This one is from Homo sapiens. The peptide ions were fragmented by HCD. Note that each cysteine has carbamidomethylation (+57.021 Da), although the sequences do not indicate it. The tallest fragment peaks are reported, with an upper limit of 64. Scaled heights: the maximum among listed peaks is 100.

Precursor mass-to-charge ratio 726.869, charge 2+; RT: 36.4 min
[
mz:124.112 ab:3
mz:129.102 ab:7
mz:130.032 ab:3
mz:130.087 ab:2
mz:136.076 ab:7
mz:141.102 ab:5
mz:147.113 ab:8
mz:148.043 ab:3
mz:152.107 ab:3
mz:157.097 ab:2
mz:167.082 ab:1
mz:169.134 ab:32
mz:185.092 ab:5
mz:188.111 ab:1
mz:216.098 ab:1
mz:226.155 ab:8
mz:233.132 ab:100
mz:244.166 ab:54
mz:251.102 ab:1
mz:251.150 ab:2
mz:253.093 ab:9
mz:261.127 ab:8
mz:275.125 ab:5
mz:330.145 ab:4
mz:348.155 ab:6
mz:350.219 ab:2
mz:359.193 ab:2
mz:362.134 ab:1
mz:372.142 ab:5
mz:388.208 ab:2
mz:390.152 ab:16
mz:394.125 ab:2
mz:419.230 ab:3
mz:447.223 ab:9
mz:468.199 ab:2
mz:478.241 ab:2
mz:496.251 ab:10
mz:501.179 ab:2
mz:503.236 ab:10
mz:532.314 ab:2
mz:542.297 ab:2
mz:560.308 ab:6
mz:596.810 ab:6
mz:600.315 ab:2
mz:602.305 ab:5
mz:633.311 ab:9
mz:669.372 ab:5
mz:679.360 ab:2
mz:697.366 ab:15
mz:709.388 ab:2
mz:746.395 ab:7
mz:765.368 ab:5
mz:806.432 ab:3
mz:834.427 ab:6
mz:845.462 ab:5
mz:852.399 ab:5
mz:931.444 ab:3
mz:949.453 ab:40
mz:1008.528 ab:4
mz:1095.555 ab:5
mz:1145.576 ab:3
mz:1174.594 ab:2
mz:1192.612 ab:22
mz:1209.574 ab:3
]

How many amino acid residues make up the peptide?
Residue count: 12.

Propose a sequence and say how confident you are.
M(+15.99)IPSYVLHHDPK
ID confidence: 99%

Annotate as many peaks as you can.
y1-H2O (129.10); y1-NH3 (130.09); immonium Y (136.08); y1 (147.11); int PS-CO (157.10); int PS-H2O (167.08); int PS (185.09); y2-H2O (226.16); a2 (233.13); y2 (244.17); int SY (251.10); int LH (251.15); int HD (253.09); b2 (261.13); int HH (275.13); int PSY-H2O (330.15); int PSY (348.16); int VLH (350.22); y3 (359.19); int LHH (388.21); int HHD (390.15); int PSYV (447.22); y4-H2O (478.24); y4 (496.25); int LHHD (503.24); int PSYVL (560.31); y10²⁺ (596.81); y5 (633.31); int PSYVLH (697.37); y6 (746.40); y7 (845.46); y8 (1008.53); y9 (1095.56); b10-CH4SO (1145.58); y10-H2O (1174.59); y10 (1192.61); b10 (1209.57)

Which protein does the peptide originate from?
Cytochrome P450 3A7 (CYP3A7, P24462), residues 395 to 406.

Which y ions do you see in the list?
y1, y2, y3, y4, y5, y6, y7, y8, y9 and y10.

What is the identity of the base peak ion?
Ion: a2. m/z: 233.132. Corresponds to the first 2 residues (MI), charge 1+, minus CO.